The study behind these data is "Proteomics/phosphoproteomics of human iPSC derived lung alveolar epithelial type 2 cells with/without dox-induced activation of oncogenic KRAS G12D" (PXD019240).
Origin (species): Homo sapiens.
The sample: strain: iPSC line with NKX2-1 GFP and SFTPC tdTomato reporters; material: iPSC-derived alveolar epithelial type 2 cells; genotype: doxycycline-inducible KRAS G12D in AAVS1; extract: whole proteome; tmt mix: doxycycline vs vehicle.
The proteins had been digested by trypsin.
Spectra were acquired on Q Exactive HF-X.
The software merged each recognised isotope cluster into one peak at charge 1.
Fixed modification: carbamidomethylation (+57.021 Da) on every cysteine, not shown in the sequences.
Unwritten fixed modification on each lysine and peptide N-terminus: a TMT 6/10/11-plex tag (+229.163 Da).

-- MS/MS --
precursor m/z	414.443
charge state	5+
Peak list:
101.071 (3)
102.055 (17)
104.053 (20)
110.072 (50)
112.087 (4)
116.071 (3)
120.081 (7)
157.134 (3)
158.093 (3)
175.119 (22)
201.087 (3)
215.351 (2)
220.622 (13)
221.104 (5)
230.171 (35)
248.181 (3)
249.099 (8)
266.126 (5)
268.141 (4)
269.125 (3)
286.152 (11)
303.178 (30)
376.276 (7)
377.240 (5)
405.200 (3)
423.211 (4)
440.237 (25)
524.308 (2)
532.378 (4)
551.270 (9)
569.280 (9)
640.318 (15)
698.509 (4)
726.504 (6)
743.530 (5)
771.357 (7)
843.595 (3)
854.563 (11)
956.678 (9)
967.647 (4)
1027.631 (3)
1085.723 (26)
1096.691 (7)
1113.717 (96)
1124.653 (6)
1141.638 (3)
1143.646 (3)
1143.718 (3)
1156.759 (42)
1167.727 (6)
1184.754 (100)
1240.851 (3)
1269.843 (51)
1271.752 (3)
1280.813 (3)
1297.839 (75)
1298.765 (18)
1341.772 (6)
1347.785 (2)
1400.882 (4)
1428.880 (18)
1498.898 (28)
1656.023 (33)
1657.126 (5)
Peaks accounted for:
| m/z | ion |
|---|---|
| 175.119 | y(1) |
| 303.178 | y(2) |
| 440.237 | y(3) |
| 220.622 | y(3)(2+) |
| 569.280 | y(4) |
| 640.318 | y(5) |
| 771.357 | y(6) |
| 743.530 | b(2) |
| 1113.717 | b(5) |
| 1184.754 | b(6) |
| 1297.839 | b(7) |
| 1428.880 | b(8) |
| 158.093 | y(1)-17 |
| 286.152 | y(2)-17 |
| 423.211 | y(3)-17 |
| 551.270 | y(4)-18 |
| 726.504 | b(2)-17 |
| 854.563 | b(3)-17 |
| 967.647 | b(4)-17 |
| 1096.691 | b(5)-17 |
| 1167.727 | b(6)-17 |
| 1280.813 | b(7)-17 |
| 843.595 | a(3) |
| 1085.723 | a(5) |
| 1156.759 | a(6) |
| 1269.843 | a(7) |
| 1400.882 | a(8) |
| 201.087 | int. EA |
| 266.126 | int. HQ |
| 101.071 | imm Q |
| 102.055 | imm E |
| 104.053 | imm M |
| 110.072 | imm H |
| 112.087 | imm R-17 |
| 230.171 | whole tag |
Candidate: RKQLEALMAEHQR
Conf.: very strong
Modifications: only the fixed ones
Share of listed intensity explained: 80%
Backbone bonds with an ion: 9 of 12
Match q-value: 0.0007
Protein's organism: Homo sapiens
Observed mass: 2067.179 Da
Residues the ladder does not order: R1-K2, Q3-E5